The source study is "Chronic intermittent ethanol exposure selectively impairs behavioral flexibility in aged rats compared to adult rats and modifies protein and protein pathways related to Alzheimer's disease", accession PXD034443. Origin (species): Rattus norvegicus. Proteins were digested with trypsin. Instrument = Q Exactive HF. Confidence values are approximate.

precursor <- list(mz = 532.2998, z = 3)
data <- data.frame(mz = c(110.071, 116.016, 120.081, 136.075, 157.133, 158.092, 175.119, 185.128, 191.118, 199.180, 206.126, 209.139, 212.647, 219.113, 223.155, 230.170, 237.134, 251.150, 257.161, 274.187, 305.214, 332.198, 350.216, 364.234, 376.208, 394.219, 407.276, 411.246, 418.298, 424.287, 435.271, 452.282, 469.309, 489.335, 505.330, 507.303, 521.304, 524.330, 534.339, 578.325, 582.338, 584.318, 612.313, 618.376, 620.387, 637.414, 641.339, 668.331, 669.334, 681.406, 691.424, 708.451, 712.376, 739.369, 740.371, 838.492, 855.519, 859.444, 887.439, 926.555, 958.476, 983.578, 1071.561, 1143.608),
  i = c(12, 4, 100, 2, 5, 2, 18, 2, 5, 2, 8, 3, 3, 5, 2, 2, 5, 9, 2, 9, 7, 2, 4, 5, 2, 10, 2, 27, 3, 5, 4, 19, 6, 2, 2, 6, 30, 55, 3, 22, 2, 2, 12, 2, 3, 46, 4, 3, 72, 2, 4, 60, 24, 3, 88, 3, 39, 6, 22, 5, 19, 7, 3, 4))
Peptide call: (+304.21)-FC(+57.02)GAFAILHVR (confident)
PTMs: a TMTpro tag on the N-terminus and carbamidomethylation on C2
Theoretical neutral mass: 1593.8774 Da
Precursor error: +0.1 ppm
Share of listed intensity explained: 89%
Backbone bonds with an ion: 10 of 10
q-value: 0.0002
Observed mass: 1593.878 Da
Stretches of unproven order: none
Peak annotations: 175.119 y1, 274.187 y2, 411.246 y3, 206.126 y3^2+, 524.330 y4, 637.414 y5, 708.451 y6, 855.519 y7, 926.555 y8, 983.578 y9, 1143.608 y10, 452.282 b1, 612.313 b2, 669.334 b3, 740.371 b4, 887.439 b5, 958.476 b6, 1071.561 b7, 158.092 y1-NH3, 257.161 y2-NH3, 394.219 y3-NH3, 507.303 y4-NH3, 620.387 y5-NH3, 691.424 y6-NH3, 838.492 y7-NH3, 424.287 a1, 584.318 a2, 641.339 a3, 712.376 a4, 859.444 a5, 157.133 internal AI-CO, 185.128 internal AI, 191.118 internal AF-CO, 209.139 internal HV-CO, 219.113 internal AF, 223.155 internal LH-CO, 237.134 internal HV, 251.150 internal LH, 332.198 internal FAI, 350.216 internal LHV, 364.234 internal ILH, 435.271 internal AILH, 110.071 imm. H, 120.081 imm. F, 305.214 tag ion